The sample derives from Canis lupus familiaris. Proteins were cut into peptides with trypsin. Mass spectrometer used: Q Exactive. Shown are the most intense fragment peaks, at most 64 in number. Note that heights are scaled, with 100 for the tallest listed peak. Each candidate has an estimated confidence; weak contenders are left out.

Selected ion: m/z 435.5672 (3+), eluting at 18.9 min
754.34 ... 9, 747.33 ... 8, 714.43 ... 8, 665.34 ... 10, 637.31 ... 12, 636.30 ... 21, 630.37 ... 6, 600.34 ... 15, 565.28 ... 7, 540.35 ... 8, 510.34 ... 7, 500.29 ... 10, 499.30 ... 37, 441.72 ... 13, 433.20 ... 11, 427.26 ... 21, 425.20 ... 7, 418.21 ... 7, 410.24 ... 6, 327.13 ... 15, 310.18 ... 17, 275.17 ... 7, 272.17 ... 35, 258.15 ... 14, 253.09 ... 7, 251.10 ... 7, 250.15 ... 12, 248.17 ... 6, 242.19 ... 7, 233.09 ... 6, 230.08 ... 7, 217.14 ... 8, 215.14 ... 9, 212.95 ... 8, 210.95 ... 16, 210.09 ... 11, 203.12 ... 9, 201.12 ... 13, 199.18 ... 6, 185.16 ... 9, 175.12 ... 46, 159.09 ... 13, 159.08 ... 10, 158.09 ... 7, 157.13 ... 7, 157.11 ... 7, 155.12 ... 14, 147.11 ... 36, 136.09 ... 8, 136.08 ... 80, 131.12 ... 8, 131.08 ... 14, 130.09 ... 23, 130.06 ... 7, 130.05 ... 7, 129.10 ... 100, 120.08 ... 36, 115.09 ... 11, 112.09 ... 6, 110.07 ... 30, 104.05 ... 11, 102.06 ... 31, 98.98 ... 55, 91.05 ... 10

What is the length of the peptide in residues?
It has 11 residues.

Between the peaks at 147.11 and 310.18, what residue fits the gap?
Taking the difference yields 163.07, in agreement with tyrosine (Y), residue mass 163.06.

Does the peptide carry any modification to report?
None.

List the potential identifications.
KLNAIEPNDYK 99%

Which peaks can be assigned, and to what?
129.10 is y1-H2O+ | 136.08 is Y immonium | 147.11 is y1+ | 102.06 is E immonium | 130.09 is y1-NH3+ | 636.30 is y5+ | 427.26 is b4+ | 310.18 is y2+ | 327.13 is int(PND) | 747.33 is y6-H2O+ | 540.35 is b5+ | 242.19 is b2+ | 425.20 is y3+ | 410.24 is b4-NH3+

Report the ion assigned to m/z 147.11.
That peak, m/z 147.11, is y1+: the last residue (K), charge 1+.

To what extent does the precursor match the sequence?
Error in ppm: +2.0 (calculated m/z 435.5663).

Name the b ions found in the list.
b2, b4 and b5.